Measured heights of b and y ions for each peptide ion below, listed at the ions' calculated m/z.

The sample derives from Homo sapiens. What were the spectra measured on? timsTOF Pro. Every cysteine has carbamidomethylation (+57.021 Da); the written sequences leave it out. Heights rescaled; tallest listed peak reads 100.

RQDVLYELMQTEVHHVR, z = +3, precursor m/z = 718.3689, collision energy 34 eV
-----
274.656 | 68 y4(2+)
324.190 | 90 y5(2+)
388.712 | 61 y6(2+)
400.194 | 55 b3
411.246 | 60 y3
439.236 | 66 y7(2+)
499.262 | 56 b4
509.272 | 100 b8(2+)
548.305 | 51 y4
568.785 | 55 y9(2+)
612.346 | 24 b5
625.327 | 57 y10(2+)
647.374 | 70 y5
689.345 | 14 b11(2+)
689.848 | 41 y11(2+)
753.867 | 61 b12(2+)
775.410 | 26 b6
776.416 | 26 y6
871.930 | 41 b14(2+)
877.456 | 50 y14(2+)
877.464 | 50 y7
904.452 | 56 b7
1005.522 | 24 y8
1017.536 | 69 b8
1136.563 | 58 y9
1148.577 | 52 b9
-----

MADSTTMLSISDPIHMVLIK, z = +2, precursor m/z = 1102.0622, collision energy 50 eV
-----
318.112 | 25 b3
506.192 | 62 b5
603.390 | 18 y5
607.239 | 30 b6
938.396 | 9 b9
950.586 | 100 y8
1065.613 | 9 y9
1152.645 | 39 y10
1697.933 | 10 y15
-----

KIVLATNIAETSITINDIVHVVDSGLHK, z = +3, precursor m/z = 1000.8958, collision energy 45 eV
-----
284.172 | 57 y2
341.255 | 31 b3
454.277 | 27 y4
454.339 | 29 b4
496.270 | 64 y9(2+)
525.376 | 56 b5
541.309 | 81 y5
577.843 | 29 b11(2+)
602.346 | 35 y11(2+)
621.359 | 46 b12(2+)
626.424 | 26 b6
656.336 | 52 y6
659.859 | 31 y12(2+)
716.881 | 100 y13(2+)
740.466 | 27 b7
755.405 | 43 y7
853.551 | 21 b8
854.473 | 43 y8
924.588 | 23 b9
974.529 | 23 y18(2+)
991.532 | 55 y9
1053.630 | 69 b10
1074.107 | 46 b20(2+)
1074.568 | 44 y20(2+)
1090.600 | 35 y10
1123.641 | 33 b21(2+)
1131.110 | 51 y21(2+)
1173.176 | 12 b22(2+)
1230.689 | 22 b23(2+)
1238.656 | 68 y23(2+)
1241.710 | 12 b12
1274.174 | 37 y24(2+)
1274.205 | 13 b24(2+)
1330.716 | 13 y25(2+)
1432.754 | 11 y13
-----

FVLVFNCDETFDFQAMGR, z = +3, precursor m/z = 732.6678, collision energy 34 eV
-----
360.228 | 56 b3
434.218 | 12 y4
459.297 | 29 b4
562.277 | 100 y5
709.345 | 27 y6
824.372 | 46 y7
971.440 | 71 y8
995.466 | 40 b8
-----

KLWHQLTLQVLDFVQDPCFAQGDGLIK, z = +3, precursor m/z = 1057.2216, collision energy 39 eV
-----
260.197 | 74 y2
430.302 | 53 y4
545.329 | 25 y5
574.832 | 38 b9(2+)
602.351 | 75 y6
603.303 | 92 y11(2+)
624.367 | 68 b10(2+)
680.909 | 100 b11(2+)
724.846 | 33 y13(2+)
730.409 | 61 y7
774.380 | 63 y14(2+)
801.446 | 11 y8
806.467 | 57 b6
811.956 | 69 b13(2+)
861.490 | 47 b14(2+)
925.520 | 82 b15(2+)
983.033 | 85 b16(2+)
1205.598 | 25 y11
1220.628 | 53 b20(2+)
1247.726 | 25 b10
1320.625 | 11 y12
1370.681 | 60 b23(2+)
1455.734 | 53 b25(2+)
-----

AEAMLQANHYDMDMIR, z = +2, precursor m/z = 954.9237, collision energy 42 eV
-----
272.124 | 62 b3
419.243 | 23 y3
665.311 | 48 y5
780.338 | 100 y6
966.446 | 24 b9
1194.503 | 43 y9
1244.536 | 28 b11
1265.540 | 26 y10
1506.683 | 59 y12
-----

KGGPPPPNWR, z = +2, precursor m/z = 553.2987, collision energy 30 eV
-----
437.251 | 79 b5
475.241 | 100 y3
534.303 | 59 b6
572.294 | 17 y4
669.347 | 38 y5
766.399 | 93 y6
863.452 | 72 y7
920.474 | 45 y8
977.495 | 86 y9
-----

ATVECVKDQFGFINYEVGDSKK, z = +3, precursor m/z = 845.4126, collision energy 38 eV
-----
362.240 | 49 y3
401.203 | 17 b4
452.216 | 26 b8(2+)
463.235 | 41 y8(2+)
477.267 | 26 y4
516.245 | 19 b9(2+)
520.256 | 100 y9(2+)
534.288 | 42 y5
561.234 | 21 b5
576.798 | 52 y10(2+)
618.290 | 79 b11(2+)
633.357 | 99 y6
650.333 | 90 y11(2+)
660.302 | 42 b6
678.843 | 35 y12(2+)
691.824 | 47 b12(2+)
748.366 | 21 b13(2+)
762.399 | 55 y7
788.397 | 83 b7
805.388 | 9 b14(2+)
873.920 | 32 y15(2+)
886.919 | 38 b15(2+)
903.424 | 44 b8
925.463 | 32 y8
951.441 | 26 b16(2+)
987.502 | 34 y17(2+)
1029.485 | 44 b18(2+)
1031.483 | 26 b9
1039.505 | 68 y9
1067.517 | 21 y18(2+)
1132.039 | 26 y19(2+)
1152.589 | 20 y10
1178.551 | 44 b10
1181.573 | 51 y20(2+)
1235.573 | 38 b11
1382.641 | 30 b12
1495.725 | 9 b13
-----

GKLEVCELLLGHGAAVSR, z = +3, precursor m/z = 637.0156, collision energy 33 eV
-----
377.701 | 46 y8(2+)
490.785 | 100 y10(2+)
503.294 | 45 y5
527.319 | 40 b5
560.315 | 37 y6
578.326 | 18 b10(2+)
691.864 | 87 y13(2+)
697.374 | 42 y7
741.398 | 60 y14(2+)
754.395 | 41 y8
805.920 | 44 y15(2+)
816.392 | 9 b7
862.462 | 19 y16(2+)
867.480 | 21 y9
929.476 | 18 b8
980.564 | 43 y10
1093.648 | 8 y11
1212.666 | 34 b11
1222.690 | 39 y12
-----

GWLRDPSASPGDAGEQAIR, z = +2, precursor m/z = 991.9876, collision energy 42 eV
-----
487.299 | 48 y4
513.293 | 100 b4
628.320 | 55 b5
744.400 | 90 y7
812.405 | 48 b7
883.442 | 34 b8
970.474 | 46 b9
1100.533 | 39 y11
1124.548 | 73 b11
1239.575 | 27 b12
-----

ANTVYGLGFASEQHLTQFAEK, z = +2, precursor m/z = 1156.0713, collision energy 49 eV
-----
287.135 | 37 b3
347.193 | 22 y3
386.203 | 35 b4
494.261 | 38 y4
549.267 | 100 b5
606.288 | 32 b6
622.320 | 68 y5
719.372 | 15 b7
723.367 | 66 y6
776.394 | 97 b8
836.451 | 69 y7
973.510 | 83 y8
1230.611 | 15 y10
-----

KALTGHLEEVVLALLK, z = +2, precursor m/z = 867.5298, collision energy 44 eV
-----
260.197 | 87 y2
313.223 | 10 b3
373.281 | 100 y3
414.271 | 16 b4
444.318 | 32 y4
471.293 | 23 b5
557.402 | 27 y5
608.352 | 45 b6
656.471 | 49 y6
721.436 | 40 b7
755.539 | 25 y7
850.478 | 26 b8
979.521 | 8 b9
1013.624 | 38 y9
1078.589 | 16 b10
1126.708 | 31 y10
1177.658 | 9 b11
1290.742 | 9 b12
1320.789 | 38 y12
1361.779 | 31 b13
1421.836 | 7 y13
1474.863 | 22 b14
-----